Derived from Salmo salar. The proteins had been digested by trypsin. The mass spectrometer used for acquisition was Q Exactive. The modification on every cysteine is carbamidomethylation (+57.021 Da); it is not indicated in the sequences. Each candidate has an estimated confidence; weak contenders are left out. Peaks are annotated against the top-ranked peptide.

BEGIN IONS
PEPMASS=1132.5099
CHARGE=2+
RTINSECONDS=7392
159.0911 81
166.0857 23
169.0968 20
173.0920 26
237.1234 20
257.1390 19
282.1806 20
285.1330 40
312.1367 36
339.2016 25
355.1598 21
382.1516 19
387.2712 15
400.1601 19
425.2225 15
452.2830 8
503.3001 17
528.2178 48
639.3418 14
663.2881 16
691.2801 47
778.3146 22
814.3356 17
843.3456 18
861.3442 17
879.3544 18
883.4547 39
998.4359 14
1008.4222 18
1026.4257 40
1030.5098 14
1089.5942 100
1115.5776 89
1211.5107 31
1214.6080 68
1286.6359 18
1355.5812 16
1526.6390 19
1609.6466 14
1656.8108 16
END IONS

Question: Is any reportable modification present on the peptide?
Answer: No.

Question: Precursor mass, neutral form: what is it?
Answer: A neutral mass of 2263.005 Da follows from (m/z − 1.00728) × 2.

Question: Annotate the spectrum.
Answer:
* 166.09 = y1 +F
* 237.12 = y2 +A
* 285.13 = b2 +HF
* 400.16 = b3 +D
* 528.22 = b5 +GA
* 691.28 = b6 +Y
* 778.31 = b7 +S
* 879.35 = b8 +T
* 1026.43 = b9 +F
* 1211.51 = b11 +GQ
* 1355.58 = b13 +GS
* 1526.64 = b15 +GN
* 814.34 = b16(2+) +T
* 382.15 = b3-H2O
* 861.34 = b8-H2O
* 1008.42 = b9-H2O
* 1609.65 = b16-H2O
* 257.14 = a2
* 663.29 = a6
* 998.44 = a9
* 173.09 = internal TA
* 159.09 = W immonium

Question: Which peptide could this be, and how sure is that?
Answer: {"HFDGAYSTFGQGSGNTWLTAF": "confident"}

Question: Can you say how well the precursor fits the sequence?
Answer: Theoretical m/z = 1132.5058, thus error = +3.6 ppm.

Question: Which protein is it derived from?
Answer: Alpha-2-macroglobulin (LOC106612537, A0ABM3FAY5), residues 1045 to 1065 (not unique: other genes encoding it, 2).

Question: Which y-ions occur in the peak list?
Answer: y1 and y2.